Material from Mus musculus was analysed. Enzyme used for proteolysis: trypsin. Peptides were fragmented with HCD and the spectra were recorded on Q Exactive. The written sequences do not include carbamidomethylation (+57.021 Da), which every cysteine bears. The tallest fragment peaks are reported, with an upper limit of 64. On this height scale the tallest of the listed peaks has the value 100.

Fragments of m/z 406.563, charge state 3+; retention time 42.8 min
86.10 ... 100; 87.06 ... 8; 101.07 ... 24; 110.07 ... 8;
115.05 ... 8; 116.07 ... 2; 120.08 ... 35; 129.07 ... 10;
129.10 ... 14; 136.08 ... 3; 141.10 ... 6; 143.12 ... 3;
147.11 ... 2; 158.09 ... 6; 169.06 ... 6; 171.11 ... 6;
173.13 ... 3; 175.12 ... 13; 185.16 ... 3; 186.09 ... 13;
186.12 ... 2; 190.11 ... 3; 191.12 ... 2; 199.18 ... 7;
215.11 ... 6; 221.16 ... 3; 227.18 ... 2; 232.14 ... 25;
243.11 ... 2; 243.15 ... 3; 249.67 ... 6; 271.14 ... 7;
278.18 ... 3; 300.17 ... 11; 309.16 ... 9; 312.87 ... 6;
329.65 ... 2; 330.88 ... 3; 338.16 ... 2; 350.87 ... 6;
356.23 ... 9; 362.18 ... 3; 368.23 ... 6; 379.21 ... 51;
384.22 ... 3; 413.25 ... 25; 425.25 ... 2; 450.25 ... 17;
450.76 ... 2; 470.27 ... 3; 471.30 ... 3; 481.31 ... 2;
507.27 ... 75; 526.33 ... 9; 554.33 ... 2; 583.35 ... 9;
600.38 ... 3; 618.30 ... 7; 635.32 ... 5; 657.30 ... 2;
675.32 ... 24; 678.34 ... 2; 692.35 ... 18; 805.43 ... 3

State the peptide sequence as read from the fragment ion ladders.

Precursor record: m/z 406.563 | charge 3+ | neutral mass 1216.667 Da.

From the C-terminus, the y series, with water plus one proton (19.018) as its origin:
y1 175.12: +156.10 = R
y2 232.14: +57.02 = G
y3 379.21: +147.07 = F
y4 450.25: +71.04 = A
y5 507.27: +57.02 = G
y6 635.32: +128.05 = Q
y7 692.35: +57.03 = G
y8 805.43: +113.08 = L/I
Last y ion to MH+: 412.24 = a gap, not read here

Series: b; read from: N-terminus; start: a proton (1.007):
b2 300.17: +299.16 = a gap (could be L/I + W, in either order)
b3 413.25: +113.08 = L/I
b4 526.33: +113.08 = L/I
b5 583.35: +57.02 = G

These singly charged ions give only part of the sequence: [299.16]LLGQGAFGR. Each L may be isoleucine.

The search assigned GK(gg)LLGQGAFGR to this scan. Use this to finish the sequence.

299.16 Da is GK(gg), whose residues add up to 299.159.
The whole peptide comes to 1216.668 Da, against 1216.667 measured.

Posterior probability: 99%
Annotation:
86.10: Imm-L/I
101.07: Imm-Q
120.08: Imm-F
129.07: internal GA
143.12: internal LG-CO
158.09: y1-NH3
171.11: internal LG
175.12: y1
186.09: internal GQ
190.11: y3++
199.18: internal LL-CO
215.11: y2-NH3
227.18: internal LL
232.14: y2
243.11: internal GQG
300.17: b2
338.16: y7-NH3++
356.23: internal K(gg)L
362.18: y3-NH3
379.21: y3
413.25: b3
450.25: y4
507.27: y5
526.33: b4
583.35: b5
618.30: y6-NH3
635.32: y6
675.32: y7-NH3
692.35: y7
805.43: y8